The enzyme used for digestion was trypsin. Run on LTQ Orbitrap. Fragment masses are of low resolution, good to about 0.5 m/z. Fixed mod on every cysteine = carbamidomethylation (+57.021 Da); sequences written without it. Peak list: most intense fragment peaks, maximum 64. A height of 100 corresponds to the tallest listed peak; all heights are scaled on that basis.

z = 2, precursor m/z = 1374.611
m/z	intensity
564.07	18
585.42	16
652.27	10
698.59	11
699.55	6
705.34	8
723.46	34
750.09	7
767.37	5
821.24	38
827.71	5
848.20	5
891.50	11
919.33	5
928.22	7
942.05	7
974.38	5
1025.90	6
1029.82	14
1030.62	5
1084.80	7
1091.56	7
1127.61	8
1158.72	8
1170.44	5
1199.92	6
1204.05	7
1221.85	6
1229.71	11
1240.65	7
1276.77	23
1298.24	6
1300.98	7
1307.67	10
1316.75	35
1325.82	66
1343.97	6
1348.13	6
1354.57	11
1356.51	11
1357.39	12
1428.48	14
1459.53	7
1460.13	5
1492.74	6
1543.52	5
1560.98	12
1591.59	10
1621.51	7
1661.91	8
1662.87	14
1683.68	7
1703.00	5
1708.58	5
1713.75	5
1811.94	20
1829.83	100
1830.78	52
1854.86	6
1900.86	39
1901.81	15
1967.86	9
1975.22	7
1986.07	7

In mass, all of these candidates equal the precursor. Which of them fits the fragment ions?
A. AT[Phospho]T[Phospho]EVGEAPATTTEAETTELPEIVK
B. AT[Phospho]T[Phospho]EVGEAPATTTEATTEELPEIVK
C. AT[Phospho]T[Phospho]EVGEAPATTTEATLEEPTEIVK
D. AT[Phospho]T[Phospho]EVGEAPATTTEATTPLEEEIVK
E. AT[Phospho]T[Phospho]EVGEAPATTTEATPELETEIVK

Choose A, AT[Phospho]T[Phospho]EVGEAPATTTEAETTELPEIVK.

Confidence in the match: confident
Peak annotations:
b5-H3PO4 564.07
y5 585.42
y6 698.59
y6 13C 699.55
b7-H3PO4 750.09
b8-H3PO4 821.24
y7 827.71
b7 848.20
a8 891.50
b8 919.33
y18-H2O^2+ 942.05
y9 1029.82
y10 1158.72
b11-H2O 1170.44
y23-H3PO4^2+ 1199.92
y11 1229.71
prec-H3PO4^2+ 1325.82
b15-H3PO4 1492.74
y14 1560.98
y15 1661.91
y17-H2O 1811.94
y17 1829.83
y17 13C 1830.78
y18 1900.86
y18 13C 1901.81